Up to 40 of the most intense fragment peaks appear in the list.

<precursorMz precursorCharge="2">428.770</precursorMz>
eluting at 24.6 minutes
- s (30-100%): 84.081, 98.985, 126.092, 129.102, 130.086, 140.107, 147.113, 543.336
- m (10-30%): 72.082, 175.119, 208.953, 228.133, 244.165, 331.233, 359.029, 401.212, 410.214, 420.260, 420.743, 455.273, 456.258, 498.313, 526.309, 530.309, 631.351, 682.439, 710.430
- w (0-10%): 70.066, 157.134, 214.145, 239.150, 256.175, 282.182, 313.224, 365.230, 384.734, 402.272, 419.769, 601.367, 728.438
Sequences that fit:
  VRAQAK[Propionyl]K - 90%
Modifications: propionylation on K6 | Formula: C37H69N13O10 | Share of listed intensity explained: 49% | Bonds covered: 4 of 6 | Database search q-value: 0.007 | Protein match: SUMO-conjugating enzyme UBC9 (UBE2I, P63279) | Protein positions: 148-154 | Species: Homo sapiens
Marked peaks: 147.113 = y1 +K, 331.233 = y2 +K[Propionyl], 402.272 = y3 +A, 601.367 = y5 +AQ, 256.175 = b2 +VR, 455.273 = b4 +AQ, 526.309 = b5 +A, 710.430 = b6 +K[Propionyl], 129.102 = y1-H2O, 130.086 = y1-NH3, 313.224 = y2-H2O, 239.150 = b2-NH3, 498.313 = a5, 682.439 = a6, 419.769 = parent-H2O 2+, 420.260 = parent-NH3 2+, 72.082 = imm V, 84.081 = imm K-NH3

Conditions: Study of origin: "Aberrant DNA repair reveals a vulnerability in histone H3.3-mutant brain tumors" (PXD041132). The sample was obtained from Homo sapiens. The study asks how pediatric glioma histone H3.3 mutations (K27M, G34R, G34V) affect histone modifications alongside aberrant DNA repair. U2OS cells expressing SNAP-tagged wild-type or mutant H3.3 were extracted, and histone bands were profiled for post-translational modifications by label-free LC-MS/MS, with solvent blanks included. Sample details: strain: U2OS; material: cells (histone gel bands from total extract). Proteins were digested with trypsin. Spectra were recorded on Q Exactive HF using HCD fragmentation.